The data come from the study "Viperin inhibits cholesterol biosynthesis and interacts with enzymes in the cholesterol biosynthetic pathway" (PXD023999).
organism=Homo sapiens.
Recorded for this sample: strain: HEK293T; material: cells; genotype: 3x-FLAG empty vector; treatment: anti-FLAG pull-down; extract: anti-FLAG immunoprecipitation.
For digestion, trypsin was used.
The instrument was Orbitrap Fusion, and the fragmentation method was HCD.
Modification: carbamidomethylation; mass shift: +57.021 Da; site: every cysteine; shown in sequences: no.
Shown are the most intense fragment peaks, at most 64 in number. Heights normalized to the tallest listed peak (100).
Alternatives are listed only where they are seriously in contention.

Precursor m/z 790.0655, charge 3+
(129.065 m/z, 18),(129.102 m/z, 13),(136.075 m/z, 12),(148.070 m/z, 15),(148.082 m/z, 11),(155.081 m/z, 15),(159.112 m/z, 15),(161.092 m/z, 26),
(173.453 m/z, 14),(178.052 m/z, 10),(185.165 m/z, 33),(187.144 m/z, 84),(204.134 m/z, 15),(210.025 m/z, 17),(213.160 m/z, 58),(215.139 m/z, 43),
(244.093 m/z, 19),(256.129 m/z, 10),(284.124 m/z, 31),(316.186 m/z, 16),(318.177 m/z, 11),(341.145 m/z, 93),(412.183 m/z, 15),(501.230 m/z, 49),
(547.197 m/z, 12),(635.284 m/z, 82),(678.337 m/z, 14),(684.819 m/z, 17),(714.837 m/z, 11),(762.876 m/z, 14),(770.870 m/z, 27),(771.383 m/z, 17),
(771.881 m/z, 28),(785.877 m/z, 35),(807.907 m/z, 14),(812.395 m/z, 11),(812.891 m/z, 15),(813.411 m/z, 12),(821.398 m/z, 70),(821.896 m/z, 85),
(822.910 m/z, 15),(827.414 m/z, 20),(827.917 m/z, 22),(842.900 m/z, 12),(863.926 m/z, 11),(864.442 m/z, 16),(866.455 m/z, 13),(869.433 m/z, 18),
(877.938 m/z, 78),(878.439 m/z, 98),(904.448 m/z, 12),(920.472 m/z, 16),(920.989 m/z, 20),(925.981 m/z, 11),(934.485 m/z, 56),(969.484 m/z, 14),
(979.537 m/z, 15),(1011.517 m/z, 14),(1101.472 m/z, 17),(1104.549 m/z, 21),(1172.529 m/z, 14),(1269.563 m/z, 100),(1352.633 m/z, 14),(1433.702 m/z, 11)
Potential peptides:
1. TLTSQDDKPLNYGHALLPGEGAA (probable)
Elemental formula: C103H162N28O36; Monoisotopic mass: 2367.1707 Da; Mass error: +1.7 ppm; Explained intensity: 52%; Backbone bonds with an ion: 9 of 22; Species: Homo sapiens; Cleavage: one end was not made by the enzyme
What each peak is:
  136.08 imm Y
  161.09 y2
  187.14 a2
  215.14 b2
  244.09 GEG internal
  284.12 PGE internal
  316.19 b3
  341.15 PGEG internal
  412.18 PGEGA internal
  501.23 y6
  785.88 b14 2+
  812.40 b15-H2O 2+
  812.89 b15-H2O 2+ iso1
  821.40 b15 2+
  821.90 b15 2+ iso1
  869.43 b16-NH3 2+
  877.94 b16 2+
  878.44 b16 2+ iso1
  934.49 b17 2+
  1011.52 b19 2+
  1104.55 b21 2+
  1433.70 b13